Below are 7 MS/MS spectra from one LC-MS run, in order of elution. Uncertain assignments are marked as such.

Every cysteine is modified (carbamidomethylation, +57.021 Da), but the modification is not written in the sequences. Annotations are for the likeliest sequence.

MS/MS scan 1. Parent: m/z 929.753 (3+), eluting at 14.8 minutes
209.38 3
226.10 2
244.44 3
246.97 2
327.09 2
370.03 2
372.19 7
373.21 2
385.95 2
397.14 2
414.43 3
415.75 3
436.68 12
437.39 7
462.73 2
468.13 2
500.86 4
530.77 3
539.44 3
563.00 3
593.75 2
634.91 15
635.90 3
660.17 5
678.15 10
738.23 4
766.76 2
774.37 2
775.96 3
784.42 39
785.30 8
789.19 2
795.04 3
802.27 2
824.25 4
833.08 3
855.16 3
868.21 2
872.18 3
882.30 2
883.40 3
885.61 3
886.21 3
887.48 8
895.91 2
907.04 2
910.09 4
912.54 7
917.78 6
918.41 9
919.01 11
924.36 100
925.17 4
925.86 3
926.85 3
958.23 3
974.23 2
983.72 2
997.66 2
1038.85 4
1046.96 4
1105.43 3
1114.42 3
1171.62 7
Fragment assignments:
784.42,y14^2
634.91,y11^2
436.68,y7^2
678.15,b5
1171.62,y10
1105.43,b9
Proposed peptides:
1. QYRDDQANNDGNKPPSDESRNPNR [good, 90%]

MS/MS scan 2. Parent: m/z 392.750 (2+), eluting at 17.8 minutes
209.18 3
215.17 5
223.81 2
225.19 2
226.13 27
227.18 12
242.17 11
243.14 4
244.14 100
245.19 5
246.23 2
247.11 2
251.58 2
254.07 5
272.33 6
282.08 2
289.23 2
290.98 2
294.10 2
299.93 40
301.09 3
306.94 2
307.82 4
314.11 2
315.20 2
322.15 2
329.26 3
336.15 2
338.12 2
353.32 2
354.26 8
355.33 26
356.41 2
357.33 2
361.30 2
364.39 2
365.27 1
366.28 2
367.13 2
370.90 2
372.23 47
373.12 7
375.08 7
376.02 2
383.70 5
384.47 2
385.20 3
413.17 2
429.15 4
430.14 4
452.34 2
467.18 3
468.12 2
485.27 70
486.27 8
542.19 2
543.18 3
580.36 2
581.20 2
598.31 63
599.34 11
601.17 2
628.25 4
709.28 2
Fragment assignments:
244.14,y2
485.27,y4
598.31,y5
372.23,y3
299.93,y5^2 or b3
226.13,y2-H2O
355.33,y6-H2O^2
599.34,y5 13C
486.27,y4 13C
354.26,y3-H2O
373.12,y3 13C
383.70,precursor-H2O^2
385.20,a4
Proposed peptides:
1. GELIKPK [tentative, 50%]
2. GEIIKPK [tentative, 50%]
Leucine and isoleucine cannot be told apart here.

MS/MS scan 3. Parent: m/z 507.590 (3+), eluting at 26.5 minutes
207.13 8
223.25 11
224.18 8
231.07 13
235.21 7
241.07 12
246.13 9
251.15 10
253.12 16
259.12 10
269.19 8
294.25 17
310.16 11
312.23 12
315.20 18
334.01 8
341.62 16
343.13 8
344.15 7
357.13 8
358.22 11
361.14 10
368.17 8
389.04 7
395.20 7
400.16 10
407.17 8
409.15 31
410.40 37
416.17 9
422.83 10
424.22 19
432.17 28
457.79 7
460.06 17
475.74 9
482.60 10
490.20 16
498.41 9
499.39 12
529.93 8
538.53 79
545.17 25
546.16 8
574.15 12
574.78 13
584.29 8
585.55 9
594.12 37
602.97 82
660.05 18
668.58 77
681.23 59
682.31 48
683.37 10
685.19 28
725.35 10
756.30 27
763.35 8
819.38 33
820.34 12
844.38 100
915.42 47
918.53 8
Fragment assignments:
602.97,y11^2
538.53,y9^2
668.58,y12^2
682.31,y5
410.40,y6^2
819.38,y6
432.17,y3
545.17,y4 or b11^2
341.62,y5^2
574.78,y10^2
820.34,y6 13C
683.37,y5 13C
361.14,y2
918.53,y7
357.13,b4-NH3
Proposed peptides:
1. GQMGAGTVHHIAWR [firm, 99%]

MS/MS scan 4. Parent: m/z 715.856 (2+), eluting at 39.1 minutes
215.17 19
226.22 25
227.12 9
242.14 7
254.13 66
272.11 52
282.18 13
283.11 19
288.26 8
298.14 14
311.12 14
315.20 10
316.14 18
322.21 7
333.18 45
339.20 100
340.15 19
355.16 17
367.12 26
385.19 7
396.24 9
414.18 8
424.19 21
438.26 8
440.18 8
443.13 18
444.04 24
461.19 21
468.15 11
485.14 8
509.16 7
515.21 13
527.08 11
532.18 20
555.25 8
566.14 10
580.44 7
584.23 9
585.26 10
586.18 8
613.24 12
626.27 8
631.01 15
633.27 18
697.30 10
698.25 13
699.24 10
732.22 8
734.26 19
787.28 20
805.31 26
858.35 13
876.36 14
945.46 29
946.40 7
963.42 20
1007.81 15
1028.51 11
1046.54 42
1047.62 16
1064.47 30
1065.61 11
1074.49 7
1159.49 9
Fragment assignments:
424.19,b3
283.11,a2
311.12,b2
396.24,a3
732.22,y7
288.26,y3-NH3
322.21,y6-H2O^2
Proposed peptides:
1. M[+15.9949]YIFQADQLSAK [fair, 75%]

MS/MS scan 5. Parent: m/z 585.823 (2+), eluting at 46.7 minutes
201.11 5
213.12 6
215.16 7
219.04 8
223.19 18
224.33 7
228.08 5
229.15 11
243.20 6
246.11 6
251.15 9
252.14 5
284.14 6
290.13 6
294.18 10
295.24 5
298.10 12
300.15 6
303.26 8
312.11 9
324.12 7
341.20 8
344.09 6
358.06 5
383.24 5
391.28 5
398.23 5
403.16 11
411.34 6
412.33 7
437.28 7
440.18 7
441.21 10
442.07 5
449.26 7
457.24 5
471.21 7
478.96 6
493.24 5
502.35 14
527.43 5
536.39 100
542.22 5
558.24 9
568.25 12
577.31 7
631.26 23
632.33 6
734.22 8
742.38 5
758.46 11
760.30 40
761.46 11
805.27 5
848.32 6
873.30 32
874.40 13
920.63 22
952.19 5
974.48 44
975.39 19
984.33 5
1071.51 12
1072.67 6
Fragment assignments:
536.39,y9^2
974.48,y8
760.30,y6
873.30,y7
631.26,y5
975.39,y8 13C
502.35,y4
874.40,y7 13C
298.10,b3
1071.51,y9
761.46,y6 13C
403.16,y3
437.28,y7^2
1072.67,y9 13C
290.13,y2
632.33,y5 13C
411.34,b4
742.38,y6-H2O
383.24,a4
Proposed peptides:
1. VPTLEEVLDR [firm, 99%]

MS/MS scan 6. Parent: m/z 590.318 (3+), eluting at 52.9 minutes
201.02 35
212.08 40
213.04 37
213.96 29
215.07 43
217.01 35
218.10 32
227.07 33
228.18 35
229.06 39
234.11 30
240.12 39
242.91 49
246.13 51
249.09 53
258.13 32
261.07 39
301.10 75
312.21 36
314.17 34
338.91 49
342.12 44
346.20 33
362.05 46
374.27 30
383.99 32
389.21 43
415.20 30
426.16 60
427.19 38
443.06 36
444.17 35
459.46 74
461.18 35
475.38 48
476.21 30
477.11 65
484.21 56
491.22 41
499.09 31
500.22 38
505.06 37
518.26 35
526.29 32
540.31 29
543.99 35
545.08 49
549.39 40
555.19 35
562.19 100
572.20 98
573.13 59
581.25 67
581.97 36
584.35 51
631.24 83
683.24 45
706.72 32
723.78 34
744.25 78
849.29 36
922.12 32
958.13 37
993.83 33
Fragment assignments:
631.24,y5
744.25,y6
301.10,b3
584.35,precursor-H2O^3
389.21,y3
518.26,y4
Proposed peptides:
1. NGEPIQTGDLLLEIEK [good, 90%]

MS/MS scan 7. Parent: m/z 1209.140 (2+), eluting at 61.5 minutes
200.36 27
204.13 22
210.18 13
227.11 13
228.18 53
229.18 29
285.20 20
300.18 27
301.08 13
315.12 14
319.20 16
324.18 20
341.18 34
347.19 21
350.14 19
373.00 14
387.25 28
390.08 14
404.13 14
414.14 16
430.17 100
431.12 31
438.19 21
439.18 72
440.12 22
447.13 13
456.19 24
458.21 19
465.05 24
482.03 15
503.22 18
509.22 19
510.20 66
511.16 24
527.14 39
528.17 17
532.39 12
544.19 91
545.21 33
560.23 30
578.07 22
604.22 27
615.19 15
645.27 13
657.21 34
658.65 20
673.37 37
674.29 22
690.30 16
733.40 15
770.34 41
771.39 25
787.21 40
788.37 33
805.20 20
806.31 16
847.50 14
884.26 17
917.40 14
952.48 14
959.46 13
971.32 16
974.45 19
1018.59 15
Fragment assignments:
430.17,y4
544.19,y5
439.18,b4-NH3
510.20,b5-NH3
228.18,b2
770.34,y7
787.21,b7-H2O
527.14,b5
657.21,y6
341.18,b3
545.21,y5 13C
431.12,y4 13C
771.39,y7 13C
511.16,b5-NH3 13C
456.19,b4
440.12,b4-NH3 13C
204.13,y2
438.19,b4-H2O
805.20,b7
324.18,b3-NH3
509.22,b5-H2O
974.45,b9-NH3
528.17,b5 13C
690.30,b6
1018.59,y9
315.12,y3-H2O
917.40,y8
Proposed peptides:
1. QVLDAYDVSPLPTTFLINPEGK [firm, 99%]

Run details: Sample from Bacillus subtilis subsp. subtilis NCIB 3610 = ATCC 6051 = DSM 10. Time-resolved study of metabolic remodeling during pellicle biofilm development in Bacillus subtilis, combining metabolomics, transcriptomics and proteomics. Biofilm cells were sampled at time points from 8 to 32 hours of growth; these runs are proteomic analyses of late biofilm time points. Sample conditions: strain: NCIB 3610; material: pellicle biofilm cells; time: 32 h. Digestion enzyme: trypsin. Fragmentation: HCD. Fragment masses are of low resolution, good to about 0.5 m/z.